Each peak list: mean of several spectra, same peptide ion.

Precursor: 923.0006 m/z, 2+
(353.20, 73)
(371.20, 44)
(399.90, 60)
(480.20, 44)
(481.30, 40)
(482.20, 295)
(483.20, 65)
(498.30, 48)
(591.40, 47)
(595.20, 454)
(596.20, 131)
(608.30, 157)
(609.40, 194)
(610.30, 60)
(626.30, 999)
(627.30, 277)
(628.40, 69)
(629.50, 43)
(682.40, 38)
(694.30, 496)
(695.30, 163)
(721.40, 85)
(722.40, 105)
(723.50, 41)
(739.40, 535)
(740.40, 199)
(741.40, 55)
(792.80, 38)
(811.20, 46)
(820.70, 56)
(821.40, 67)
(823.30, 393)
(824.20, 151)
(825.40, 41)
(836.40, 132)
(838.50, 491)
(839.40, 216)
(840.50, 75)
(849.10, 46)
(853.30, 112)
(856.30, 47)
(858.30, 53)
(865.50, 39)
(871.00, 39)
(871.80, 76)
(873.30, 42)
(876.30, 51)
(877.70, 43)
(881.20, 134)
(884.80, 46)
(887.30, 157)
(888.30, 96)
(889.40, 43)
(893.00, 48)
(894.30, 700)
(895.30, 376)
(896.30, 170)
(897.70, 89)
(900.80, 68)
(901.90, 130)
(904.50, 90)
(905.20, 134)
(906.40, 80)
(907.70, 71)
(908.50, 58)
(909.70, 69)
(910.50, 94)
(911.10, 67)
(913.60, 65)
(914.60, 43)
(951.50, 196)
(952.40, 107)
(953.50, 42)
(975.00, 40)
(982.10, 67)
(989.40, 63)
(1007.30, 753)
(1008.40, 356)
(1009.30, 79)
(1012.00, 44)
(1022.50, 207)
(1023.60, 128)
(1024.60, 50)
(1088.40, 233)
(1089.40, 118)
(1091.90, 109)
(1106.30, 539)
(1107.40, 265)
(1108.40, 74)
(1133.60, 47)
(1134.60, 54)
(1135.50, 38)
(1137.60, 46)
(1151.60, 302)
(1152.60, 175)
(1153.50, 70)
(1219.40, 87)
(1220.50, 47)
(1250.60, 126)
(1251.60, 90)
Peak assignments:
b3	353.20
b4	482.20
b4 13C	483.20
b5	595.20
b5 13C	596.20
y5-18	608.30
y5	626.30
y5 13C	627.30
b6	694.30
b6 13C	695.30
y6-18	721.40
y6	739.40
y6 13C	740.40
y7-17	821.40
b7	823.30
b7 13C	824.20
y7	838.50
y7 13C	839.40
b8-18	876.30
b8	894.30
b8 13C	895.30
y8	951.50
y8 13C	952.40
b9-18	989.40
y9	1022.50
y9 13C	1023.60
y10-18	1133.60
y10-17	1134.60
y10-17 13C	1135.50
y10	1151.60
y10 13C	1152.60
y11	1250.60
y11 13C	1251.60
Proposed peptide: Q[-17.0265]IQELVEAIVLPMNHK - 99%
Theoretical neutral mass: 1843.9866 Da | Matched intensity: 55% | Backbone bonds with an ion: 9 of 15 | From protein: 26S proteasome regulatory subunit 6A (Psmc3, Q63569) | Protein positions: 194-209 | Species: Rattus norvegicus

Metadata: Sample organism: Rattus norvegicus. Note that fragmentation was by CID. The fragment scans are low resolution (about ±0.5 m/z).